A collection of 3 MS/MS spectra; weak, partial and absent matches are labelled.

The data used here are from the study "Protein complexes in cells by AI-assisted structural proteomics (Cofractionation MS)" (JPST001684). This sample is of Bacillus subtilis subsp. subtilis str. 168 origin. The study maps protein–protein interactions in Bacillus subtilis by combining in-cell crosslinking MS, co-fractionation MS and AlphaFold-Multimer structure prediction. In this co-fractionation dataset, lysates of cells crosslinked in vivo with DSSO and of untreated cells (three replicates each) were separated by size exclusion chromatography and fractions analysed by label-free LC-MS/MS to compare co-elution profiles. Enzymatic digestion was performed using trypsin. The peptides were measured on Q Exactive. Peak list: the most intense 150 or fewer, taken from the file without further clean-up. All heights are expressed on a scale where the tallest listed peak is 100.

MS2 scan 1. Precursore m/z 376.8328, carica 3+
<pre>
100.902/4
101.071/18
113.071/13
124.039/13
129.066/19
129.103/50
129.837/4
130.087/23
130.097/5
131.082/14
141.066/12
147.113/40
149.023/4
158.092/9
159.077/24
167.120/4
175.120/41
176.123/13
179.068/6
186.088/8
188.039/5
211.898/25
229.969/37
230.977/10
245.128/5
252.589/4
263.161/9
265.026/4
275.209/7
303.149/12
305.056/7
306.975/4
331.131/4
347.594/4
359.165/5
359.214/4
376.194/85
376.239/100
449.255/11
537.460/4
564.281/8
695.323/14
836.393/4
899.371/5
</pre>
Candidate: TGAGM[+15.9949]MDC[+71.0371]KK (prob. 0.85)
Peaks accounted for: 129.103 y1-H2O+; 130.087 y1-NH3+; 131.082 a2+; 141.066 b2-H2O+; 147.113 y1+; 159.077 b2+; 186.088 int. GAG; 275.209 y2+; 449.255 y3+; 564.281 y4+; 695.323 y5+

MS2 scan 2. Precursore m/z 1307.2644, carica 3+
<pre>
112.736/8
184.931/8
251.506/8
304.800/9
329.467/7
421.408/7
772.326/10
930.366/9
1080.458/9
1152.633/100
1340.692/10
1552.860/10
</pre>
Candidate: EREAGNDEAHLM(ox)DEDFVEALEYGMPPTGGLGIGIDR (prob. 0.45); else EREAGNDEAHLMDEDFVEALEYGM(ox)PPTGGLGIGIDR (prob. 0.10)
The doubt is over which residue is modified.
Peaks accounted for under the best match: 772.326 b7+; 1152.633 y12+; 1340.692 y14+

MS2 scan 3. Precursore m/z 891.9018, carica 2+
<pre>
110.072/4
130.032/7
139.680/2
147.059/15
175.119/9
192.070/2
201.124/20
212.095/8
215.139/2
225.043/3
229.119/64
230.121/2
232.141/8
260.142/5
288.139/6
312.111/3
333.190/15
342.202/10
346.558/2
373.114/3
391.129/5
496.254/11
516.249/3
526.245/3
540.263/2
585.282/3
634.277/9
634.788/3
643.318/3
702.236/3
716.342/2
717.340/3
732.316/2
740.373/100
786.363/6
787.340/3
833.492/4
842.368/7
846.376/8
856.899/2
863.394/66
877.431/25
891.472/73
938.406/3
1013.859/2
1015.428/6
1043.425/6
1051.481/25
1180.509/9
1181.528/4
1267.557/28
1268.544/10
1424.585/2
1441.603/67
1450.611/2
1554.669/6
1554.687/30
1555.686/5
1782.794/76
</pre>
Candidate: VEIC[+71.0371]SEC[+71.0371]HPFYTGR (prob. 0.90)
Peaks accounted for: 110.072 immonium H; 175.119 y1+; 201.124 a2+; 229.119 b2+; 230.121 b2+ iso1; 232.141 y2+; 260.142 int. IC[+71.0371]-CO; 288.139 int. IC[+71.0371]; 312.111 int. C[+71.0371]H; 333.190 y3+; 342.202 b3+; 391.129 int. C[+71.0371]SE; 496.254 y4+; 516.249 b4+; 526.245 y8++; 634.277 y10++; 643.318 y5+; 732.316 b6+; 740.373 y6+; 842.368 y13++; 877.431 y7+; 1043.425 b8+; 1051.481 y8+; 1180.509 y9+; 1267.557 y10+; 1424.585 y11-NH3+; 1441.603 y11+; 1450.611 b11+; 1554.687 y12+; 1555.686 y12+ iso1; 1782.794 prec+